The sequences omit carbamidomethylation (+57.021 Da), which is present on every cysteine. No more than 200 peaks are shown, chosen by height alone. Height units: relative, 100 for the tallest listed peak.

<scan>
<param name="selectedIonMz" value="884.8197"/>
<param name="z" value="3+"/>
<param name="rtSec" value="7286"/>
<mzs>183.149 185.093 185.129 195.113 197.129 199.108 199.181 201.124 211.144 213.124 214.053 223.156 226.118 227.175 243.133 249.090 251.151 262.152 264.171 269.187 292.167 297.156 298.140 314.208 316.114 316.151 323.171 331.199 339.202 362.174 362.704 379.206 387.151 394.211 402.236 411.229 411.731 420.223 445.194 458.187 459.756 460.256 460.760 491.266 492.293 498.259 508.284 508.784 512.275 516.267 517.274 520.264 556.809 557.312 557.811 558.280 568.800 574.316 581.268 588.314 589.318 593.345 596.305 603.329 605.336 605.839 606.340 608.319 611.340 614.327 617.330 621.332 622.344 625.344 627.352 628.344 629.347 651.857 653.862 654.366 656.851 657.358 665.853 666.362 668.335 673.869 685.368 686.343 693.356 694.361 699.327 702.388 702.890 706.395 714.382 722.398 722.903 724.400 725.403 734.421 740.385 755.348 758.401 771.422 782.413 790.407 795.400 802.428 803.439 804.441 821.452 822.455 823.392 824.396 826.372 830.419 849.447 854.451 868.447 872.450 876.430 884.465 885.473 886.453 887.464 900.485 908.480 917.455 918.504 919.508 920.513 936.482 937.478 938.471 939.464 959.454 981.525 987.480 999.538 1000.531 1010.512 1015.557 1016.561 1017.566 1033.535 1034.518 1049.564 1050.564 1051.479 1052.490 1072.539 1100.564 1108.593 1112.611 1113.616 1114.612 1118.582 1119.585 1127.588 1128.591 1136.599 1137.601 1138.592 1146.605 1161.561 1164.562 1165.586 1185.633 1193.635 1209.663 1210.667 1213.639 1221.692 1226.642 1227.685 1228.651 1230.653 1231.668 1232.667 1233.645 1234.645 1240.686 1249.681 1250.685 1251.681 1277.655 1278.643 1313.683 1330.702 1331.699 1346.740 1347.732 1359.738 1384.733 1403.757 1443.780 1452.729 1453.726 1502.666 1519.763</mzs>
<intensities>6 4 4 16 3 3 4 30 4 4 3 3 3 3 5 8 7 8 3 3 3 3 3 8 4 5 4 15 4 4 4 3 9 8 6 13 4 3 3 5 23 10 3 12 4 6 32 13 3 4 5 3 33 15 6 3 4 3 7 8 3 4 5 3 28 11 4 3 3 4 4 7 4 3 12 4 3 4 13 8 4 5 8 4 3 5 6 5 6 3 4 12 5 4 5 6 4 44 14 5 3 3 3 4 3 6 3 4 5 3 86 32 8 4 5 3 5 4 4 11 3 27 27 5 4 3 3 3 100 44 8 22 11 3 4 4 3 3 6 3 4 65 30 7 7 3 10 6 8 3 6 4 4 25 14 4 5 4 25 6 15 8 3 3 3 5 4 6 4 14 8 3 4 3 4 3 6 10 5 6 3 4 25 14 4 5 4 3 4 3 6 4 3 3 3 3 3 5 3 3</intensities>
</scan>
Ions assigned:
331.20 → y3 +PSK
402.24 → y4 +A
627.35 → y6 +PQ
724.40 → y7 +P
362.70 → y7++
821.45 → y8 +P
411.23 → y8++
918.50 → y9 +P
459.76 → y9++
1015.56 → y10 +P
508.28 → y10++
1112.61 → y11 +P
556.81 → y11++
1209.66 → y12 +P
605.34 → y12++
653.86 → y13++ +P
1403.76 → y14 +P
702.39 → y14++
201.12 → b2 +SL
314.21 → b3 +I
516.27 → b5 +SD
758.40 → b7 +LE
886.45 → b8 +Q
999.54 → b9 +L
1136.60 → b10 +H
568.80 → b10++
1249.68 → b11 +L
625.34 → b11++
1346.74 → b12 +P
673.87 → b12++
1443.78 → b13 +P
722.40 → b13++
706.40 → y7-H2O
803.44 → y8-H2O
498.26 → b5-H2O
611.34 → b6-H2O
740.39 → b7-H2O
868.45 → b8-H2O
981.53 → b9-H2O
1118.58 → b10-H2O
1231.67 → b11-H2O
1221.69 → a11
183.15 → LP-CO internal
185.09 → PS internal
195.11 → PP internal
199.18 → LI-CO internal
211.14 → LP internal
223.16 → LH-CO internal
226.12 → PQ internal
227.18 → LI internal
243.13 → LE internal
251.15 → LH internal
292.17 → PPP internal
297.16 → PQA internal
298.14 → ISD-H2O internal
316.15 → ISD internal
323.17 → PPQ internal
394.21 → PPQA internal
420.22 → PPPQ internal
445.19 → SDLE internal
492.29 → QLHL internal
517.27 → PPPPQ internal
588.31 → PPPPQA internal
614.33 → PPPPPQ internal
411.73 → y8++ M+1
460.26 → y9++ M+1
460.76 → y9++ M+2
508.78 → y10++ M+1
557.31 → y11++ M+1
557.81 → y11++ M+2
589.32 → PPPPQA internal M+1
605.84 → y12++ M+1
606.34 → y12++ M+2
654.37 → y13++ M+1
702.89 → y14++ M+1
722.90 → b13++ M+1
725.40 → y7 M+1
804.44 → y8-H2O M+1
822.46 → y8 M+1
887.46 → b8 M+1
919.51 → y9 M+1
920.51 → y9 M+2
1016.56 → y10 M+1
1017.57 → y10 M+2
1113.62 → y11 M+1
1114.61 → y11 M+2
1119.59 → b10-H2O M+1
1137.60 → b10 M+1
1210.67 → y12 M+1
1232.67 → b11-H2O M+1
1250.69 → b11 M+1
1251.68 → b11 M+2
1347.73 → b12 M+1
Plausible peptides: {"SLISDLEQLHLPPPPPPPPPQAPSK": "99%"}
Modifications: none | Molecular formula: C123H194N30O35 | Precursor mass error: +1.9 ppm | Intensity explained: 66% | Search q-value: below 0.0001 | Protein's organism: Mus musculus | Neutral mass: 2651.437 Da

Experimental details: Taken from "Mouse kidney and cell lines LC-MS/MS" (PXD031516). Taxonomy: Mus musculus. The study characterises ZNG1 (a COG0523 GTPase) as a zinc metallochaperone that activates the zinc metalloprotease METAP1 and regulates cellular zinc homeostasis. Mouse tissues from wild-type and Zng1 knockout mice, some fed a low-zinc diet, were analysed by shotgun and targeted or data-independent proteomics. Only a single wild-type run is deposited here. Sample details: genotype: wild type. Protease for the digest: trypsin. Fragmented by HCD.